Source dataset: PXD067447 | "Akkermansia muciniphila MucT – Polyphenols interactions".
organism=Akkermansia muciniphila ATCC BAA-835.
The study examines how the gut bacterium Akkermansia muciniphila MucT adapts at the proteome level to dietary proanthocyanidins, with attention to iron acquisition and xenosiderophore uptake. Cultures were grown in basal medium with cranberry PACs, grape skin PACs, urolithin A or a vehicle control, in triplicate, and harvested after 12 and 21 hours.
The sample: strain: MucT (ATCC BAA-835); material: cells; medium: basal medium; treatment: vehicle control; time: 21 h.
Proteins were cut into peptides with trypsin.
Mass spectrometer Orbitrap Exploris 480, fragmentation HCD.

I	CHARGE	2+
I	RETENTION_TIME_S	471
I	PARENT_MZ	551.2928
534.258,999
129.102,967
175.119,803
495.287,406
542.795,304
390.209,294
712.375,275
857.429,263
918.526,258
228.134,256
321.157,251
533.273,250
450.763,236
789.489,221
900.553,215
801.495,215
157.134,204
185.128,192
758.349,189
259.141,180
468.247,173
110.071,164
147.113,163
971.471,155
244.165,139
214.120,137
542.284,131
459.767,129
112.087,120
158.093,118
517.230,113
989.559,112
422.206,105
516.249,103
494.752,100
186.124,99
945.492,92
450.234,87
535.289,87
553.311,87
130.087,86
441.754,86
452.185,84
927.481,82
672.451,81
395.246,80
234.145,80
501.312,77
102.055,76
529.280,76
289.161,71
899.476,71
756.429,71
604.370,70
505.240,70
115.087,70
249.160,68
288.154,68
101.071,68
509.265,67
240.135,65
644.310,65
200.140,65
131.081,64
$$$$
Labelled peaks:
y1	175.119
y3	390.209
b6	712.375
y7-NH3	857.429
b2	228.134
y6-NH3	758.349
y2-NH3	259.141
y8-NH3	971.471
precursor-H2O++	542.284
R-NH3 immonium	112.087
y1-NH3	158.093
y8++	494.752
b8	927.481
a8	899.476
y4	505.240
y5-NH3	644.310
a2	200.140
Ranking:
1. LNVNRDNTR (firm)
Mods: none
Elemental formula: C43H76N18O16
Theoretical neutral mass: 1100.5687 Da
Precursor error: +2.2 ppm
Explained intensity: 29%
Bond coverage: 5 of 8
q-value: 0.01
From protein: GCN5-related N-acetyltransferase (Amuc_2172, B2UPV1)
Position in protein: 122-130